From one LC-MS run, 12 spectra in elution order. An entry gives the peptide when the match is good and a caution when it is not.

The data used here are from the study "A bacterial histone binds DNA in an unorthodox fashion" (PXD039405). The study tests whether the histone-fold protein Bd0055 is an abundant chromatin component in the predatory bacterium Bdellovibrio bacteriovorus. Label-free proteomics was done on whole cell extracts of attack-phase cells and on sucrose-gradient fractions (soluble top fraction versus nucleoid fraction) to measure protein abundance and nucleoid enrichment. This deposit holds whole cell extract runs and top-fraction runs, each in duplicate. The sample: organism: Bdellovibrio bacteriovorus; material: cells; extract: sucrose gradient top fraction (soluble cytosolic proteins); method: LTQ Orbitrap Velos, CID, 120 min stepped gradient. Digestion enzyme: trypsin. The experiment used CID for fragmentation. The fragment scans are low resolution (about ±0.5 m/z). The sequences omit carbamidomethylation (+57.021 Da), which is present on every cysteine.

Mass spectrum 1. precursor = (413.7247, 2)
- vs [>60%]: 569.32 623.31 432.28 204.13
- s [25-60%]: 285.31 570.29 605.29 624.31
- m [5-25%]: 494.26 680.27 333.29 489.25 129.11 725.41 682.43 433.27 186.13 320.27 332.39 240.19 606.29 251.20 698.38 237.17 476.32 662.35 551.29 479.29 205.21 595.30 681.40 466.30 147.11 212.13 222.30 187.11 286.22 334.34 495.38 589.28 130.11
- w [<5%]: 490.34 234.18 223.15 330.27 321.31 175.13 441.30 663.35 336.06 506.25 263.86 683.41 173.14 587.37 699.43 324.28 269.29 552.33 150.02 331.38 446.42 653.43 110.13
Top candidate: GSLHVEGK
Estimated confidence: confident, 98%
Molecular formula: C35H59N11O12
Backbone bonds with an ion: 6 of 7
Taxon: Bdellovibrio bacteriovorus
Stretches of unproven order: G1-S2
Peak labels: 110.13 = immonium H, 129.11 = y1-H2O, 147.11 = y1, 186.13 = y2-H2O, 204.13 = y2, 240.19 = b3-H2O, 285.31 = y5++, 333.29 = y3, 432.28 = y4, 433.27 = y4 iso1, 466.30 = a5, 476.32 = b5-H2O, 494.26 = b5, 495.38 = b5 iso1, 551.29 = y5-H2O, 569.32 = y5, 570.29 = y5 iso1, 595.30 = a6, 605.29 = b6-H2O, 606.29 = b6-H2O iso1, 623.31 = b6, 624.31 = b6 iso1, 662.35 = b7-H2O, 663.35 = b7-H2O iso1, 680.27 = b7, 681.40 = b7 iso1, 682.43 = y6, 683.41 = y6 iso1

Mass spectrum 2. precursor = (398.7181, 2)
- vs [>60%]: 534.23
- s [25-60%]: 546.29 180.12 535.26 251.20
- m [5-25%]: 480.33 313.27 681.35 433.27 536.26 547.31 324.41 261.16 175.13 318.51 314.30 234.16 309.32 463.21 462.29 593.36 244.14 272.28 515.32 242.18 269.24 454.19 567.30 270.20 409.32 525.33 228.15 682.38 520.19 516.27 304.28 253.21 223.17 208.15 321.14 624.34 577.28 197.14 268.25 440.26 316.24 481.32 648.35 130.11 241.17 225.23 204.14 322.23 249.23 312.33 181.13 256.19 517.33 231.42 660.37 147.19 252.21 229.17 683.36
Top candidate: IHLDGNK
Estimated confidence: probable, 95%
Molecular formula: C34H57N11O11
Backbone bonds with an ion: 4 of 6
Taxon: Escherichia coli
Stretches of unproven order: I1-H2, D4-G5
Peak labels: 130.11 = y1-NH3, 147.19 = y1, 223.17 = a2, 244.14 = y2-NH3, 251.20 = b2, 261.16 = y2, 433.27 = y4, 546.29 = y5, 547.31 = y5 iso1

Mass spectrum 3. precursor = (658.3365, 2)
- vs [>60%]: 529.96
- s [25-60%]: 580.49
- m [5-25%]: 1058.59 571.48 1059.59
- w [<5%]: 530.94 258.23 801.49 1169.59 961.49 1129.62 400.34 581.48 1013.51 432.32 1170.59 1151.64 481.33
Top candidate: GVTPCQQLEGVK
Estimated confidence: confident, 99%
Molecular formula: C55H94N16O19S
Backbone bonds with an ion: 7 of 11
Taxon: Bdellovibrio bacteriovorus
Stretches of unproven order: G1-V2, Q6-L8, G10-V11
Peak labels: 258.23 = b3, 432.32 = y4, 529.96 = y9++, 571.48 = y10-H2O++, 580.49 = y10++, 801.49 = y7, 961.49 = y8, 1013.51 = b9, 1058.59 = y9, 1059.59 = y9 iso1, 1151.64 = b11-H2O, 1169.59 = b11, 1170.59 = b11 iso1

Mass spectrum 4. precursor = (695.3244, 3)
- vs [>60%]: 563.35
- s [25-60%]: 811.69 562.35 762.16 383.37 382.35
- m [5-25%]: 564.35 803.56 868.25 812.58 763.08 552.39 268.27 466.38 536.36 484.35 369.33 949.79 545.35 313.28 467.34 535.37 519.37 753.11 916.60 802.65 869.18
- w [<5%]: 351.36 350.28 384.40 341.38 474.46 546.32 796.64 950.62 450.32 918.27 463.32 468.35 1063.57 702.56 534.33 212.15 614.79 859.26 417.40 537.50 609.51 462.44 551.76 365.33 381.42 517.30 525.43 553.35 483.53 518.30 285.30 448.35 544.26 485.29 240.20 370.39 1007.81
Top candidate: unidentified

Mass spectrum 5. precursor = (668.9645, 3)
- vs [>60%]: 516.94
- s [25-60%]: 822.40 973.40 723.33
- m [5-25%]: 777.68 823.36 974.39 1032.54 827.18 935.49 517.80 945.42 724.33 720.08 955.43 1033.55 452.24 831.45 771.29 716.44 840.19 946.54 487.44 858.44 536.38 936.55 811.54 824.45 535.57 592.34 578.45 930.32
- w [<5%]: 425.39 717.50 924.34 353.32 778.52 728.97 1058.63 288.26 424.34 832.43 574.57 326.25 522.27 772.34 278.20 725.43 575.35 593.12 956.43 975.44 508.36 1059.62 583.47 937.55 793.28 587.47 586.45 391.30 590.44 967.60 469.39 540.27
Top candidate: unassigned

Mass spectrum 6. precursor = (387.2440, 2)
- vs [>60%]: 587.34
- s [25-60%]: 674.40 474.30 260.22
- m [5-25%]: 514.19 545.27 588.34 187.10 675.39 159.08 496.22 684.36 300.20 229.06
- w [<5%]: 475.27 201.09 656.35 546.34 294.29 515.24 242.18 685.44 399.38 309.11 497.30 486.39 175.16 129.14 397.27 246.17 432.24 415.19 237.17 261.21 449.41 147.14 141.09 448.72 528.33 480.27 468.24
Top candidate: VSLVDLK
Estimated confidence: probable, 90%
Molecular formula: C35H64N8O11
Backbone bonds with an ion: 6 of 6
Stretches of unproven order: none
Peak labels: 147.14 = y1, 159.08 = a2, 187.10 = b2, 242.18 = y2-H2O, 260.22 = y2, 294.29 = y5++, 300.20 = b3, 399.38 = b4, 474.30 = y4, 475.27 = y4 iso1, 496.22 = b5-H2O, 514.19 = b5, 515.24 = b5 iso1, 587.34 = y5, 588.34 = y5 iso1, 656.35 = y6-H2O, 674.40 = y6, 675.39 = y6 iso1

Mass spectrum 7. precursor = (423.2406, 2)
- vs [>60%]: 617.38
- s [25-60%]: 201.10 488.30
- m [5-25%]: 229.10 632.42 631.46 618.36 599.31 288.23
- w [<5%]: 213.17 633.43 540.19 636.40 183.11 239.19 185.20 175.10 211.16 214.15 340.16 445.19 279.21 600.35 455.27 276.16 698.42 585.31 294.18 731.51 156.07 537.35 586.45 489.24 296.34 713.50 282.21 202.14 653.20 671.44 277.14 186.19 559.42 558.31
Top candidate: DIESILR
Estimated confidence: likely, 80%
Peak labels: 175.10 = y1, 201.10 = a2, 211.16 = b2-H2O, 229.10 = b2, 288.23 = y2, 340.16 = b3-H2O, 488.30 = y4, 489.24 = y4 iso1, 540.19 = b5-H2O, 599.31 = y5-H2O, 617.38 = y5, 618.36 = y5 iso1

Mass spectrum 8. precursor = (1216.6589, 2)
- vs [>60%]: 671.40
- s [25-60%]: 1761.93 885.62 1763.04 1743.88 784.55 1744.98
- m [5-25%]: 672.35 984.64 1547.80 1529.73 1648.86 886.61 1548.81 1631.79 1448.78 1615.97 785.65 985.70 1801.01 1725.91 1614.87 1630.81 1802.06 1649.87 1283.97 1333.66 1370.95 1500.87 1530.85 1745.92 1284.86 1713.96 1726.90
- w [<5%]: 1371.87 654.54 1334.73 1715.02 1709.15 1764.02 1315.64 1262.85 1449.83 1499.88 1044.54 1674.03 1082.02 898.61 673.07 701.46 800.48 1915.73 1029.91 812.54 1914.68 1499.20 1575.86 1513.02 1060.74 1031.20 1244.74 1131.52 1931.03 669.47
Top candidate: unidentified

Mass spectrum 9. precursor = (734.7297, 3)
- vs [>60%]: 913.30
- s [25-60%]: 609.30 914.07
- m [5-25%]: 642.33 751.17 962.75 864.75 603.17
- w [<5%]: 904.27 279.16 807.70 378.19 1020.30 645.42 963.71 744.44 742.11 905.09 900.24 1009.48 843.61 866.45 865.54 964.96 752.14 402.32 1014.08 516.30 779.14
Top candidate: not identified

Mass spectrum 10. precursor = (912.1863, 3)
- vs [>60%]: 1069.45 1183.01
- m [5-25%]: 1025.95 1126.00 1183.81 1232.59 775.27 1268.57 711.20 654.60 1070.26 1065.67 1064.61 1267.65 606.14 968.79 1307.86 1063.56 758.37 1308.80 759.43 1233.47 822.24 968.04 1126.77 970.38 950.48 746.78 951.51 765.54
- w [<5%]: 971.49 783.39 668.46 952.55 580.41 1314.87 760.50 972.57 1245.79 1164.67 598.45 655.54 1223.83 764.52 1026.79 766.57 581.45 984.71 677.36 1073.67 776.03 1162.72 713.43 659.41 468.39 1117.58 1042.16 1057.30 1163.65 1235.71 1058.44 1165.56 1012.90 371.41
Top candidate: unidentified

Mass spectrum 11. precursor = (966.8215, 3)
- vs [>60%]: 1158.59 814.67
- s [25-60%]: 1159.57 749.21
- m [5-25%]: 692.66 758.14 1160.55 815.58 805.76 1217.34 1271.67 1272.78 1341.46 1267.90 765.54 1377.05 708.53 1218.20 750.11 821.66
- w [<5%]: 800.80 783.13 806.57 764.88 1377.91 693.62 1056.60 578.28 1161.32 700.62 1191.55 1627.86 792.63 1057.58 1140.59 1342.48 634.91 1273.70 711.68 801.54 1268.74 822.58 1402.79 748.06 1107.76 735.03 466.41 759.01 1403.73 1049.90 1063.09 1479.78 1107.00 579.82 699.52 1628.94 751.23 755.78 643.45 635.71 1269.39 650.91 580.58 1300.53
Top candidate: no reliable match

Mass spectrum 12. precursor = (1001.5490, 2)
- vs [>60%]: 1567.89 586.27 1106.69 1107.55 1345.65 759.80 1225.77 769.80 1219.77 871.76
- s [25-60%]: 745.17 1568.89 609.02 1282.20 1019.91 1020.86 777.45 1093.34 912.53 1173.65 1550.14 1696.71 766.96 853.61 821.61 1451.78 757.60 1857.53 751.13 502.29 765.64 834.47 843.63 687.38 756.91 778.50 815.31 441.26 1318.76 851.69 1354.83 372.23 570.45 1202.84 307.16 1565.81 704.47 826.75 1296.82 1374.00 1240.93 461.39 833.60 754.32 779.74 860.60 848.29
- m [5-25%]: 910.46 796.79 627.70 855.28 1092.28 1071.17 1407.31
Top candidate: not identified